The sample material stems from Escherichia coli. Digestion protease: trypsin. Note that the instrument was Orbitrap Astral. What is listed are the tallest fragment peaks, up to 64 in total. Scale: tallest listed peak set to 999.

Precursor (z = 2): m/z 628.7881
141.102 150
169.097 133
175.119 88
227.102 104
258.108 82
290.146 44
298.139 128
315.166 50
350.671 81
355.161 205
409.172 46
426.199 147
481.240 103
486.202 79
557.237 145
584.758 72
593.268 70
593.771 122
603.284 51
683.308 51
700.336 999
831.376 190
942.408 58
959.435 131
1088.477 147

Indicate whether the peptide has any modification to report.
No modification to report.

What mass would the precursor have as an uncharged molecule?
Take the m/z, subtract 1.00728, multiply what remains by 2, and you get 1255.562 Da.

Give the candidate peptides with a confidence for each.
APEQMPGQQDR - 99%

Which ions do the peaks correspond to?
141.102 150 a2
169.097 133 b2
175.119 88 y1
227.102 104 int PE
258.108 82 int EQ
290.146 44 y2
298.139 128 b3
315.166 50 ?
350.671 81 y6^2
355.161 205 int PEQ
409.172 46 b4-NH3
426.199 147 b4
481.240 103 ?
486.202 79 int PEQM
557.237 145 b5
584.758 72 y10-NH3^2
593.268 70 y10^2
593.771 122 ?
603.284 51 y5
683.308 51 y6-NH3
700.336 999 y6
831.376 190 y7
942.408 58 y8-NH3
959.435 131 y8
1088.477 147 y9

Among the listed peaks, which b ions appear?
b2, b3, b4 and b5.

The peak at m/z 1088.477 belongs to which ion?
mz=1088.477; ion=y9; description=the last 9 residues (EQMPGQQDR), charge 1+